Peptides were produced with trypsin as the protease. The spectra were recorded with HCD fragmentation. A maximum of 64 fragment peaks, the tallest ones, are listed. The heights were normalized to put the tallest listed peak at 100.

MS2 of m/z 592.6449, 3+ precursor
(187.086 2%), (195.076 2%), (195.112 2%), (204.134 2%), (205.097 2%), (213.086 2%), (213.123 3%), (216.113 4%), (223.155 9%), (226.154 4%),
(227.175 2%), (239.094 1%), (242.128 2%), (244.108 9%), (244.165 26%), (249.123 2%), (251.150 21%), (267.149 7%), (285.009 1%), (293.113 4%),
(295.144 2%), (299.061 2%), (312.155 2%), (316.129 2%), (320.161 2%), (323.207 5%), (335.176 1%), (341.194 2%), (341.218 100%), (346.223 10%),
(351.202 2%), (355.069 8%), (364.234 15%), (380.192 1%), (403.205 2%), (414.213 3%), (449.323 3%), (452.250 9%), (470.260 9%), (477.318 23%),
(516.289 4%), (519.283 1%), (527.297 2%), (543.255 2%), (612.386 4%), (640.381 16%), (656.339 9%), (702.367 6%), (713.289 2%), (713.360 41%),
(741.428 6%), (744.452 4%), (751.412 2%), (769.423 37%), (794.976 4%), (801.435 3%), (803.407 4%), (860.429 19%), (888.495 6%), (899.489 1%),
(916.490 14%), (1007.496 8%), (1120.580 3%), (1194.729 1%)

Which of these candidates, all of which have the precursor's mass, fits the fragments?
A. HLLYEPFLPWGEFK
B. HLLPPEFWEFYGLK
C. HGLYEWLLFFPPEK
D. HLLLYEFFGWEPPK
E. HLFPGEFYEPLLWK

D: HLLLYEFFGWEPPK. b and y ions matched to peaks: 5 for A, 2 for B, 2 for C, 14 for D and 1 for E.

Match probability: 99%
What each peak is:
341.218: y3
713.360: y6
769.423: b6
244.165: y2
477.318: b4
251.150: b2
860.429: y7
640.381: b5
364.234: b3
916.490: b7
346.223: b3-18
223.155: a2
452.250: y4-18
244.108: internal GW
656.339: y5
470.260: y4
1007.496: y8
267.149: internal FF-28
888.495: a7
741.428: a6
323.207: y3-18
612.386: a5
226.154: y2-18
216.113: internal GW-28
293.113: internal YE
1120.580: b9
449.323: a4
316.129: internal WE
227.175: internal LL
205.097: internal FG
295.144: internal FF
751.412: b6-18
320.161: y5-17(2+)
195.112: internal PP
519.283: internal LLYE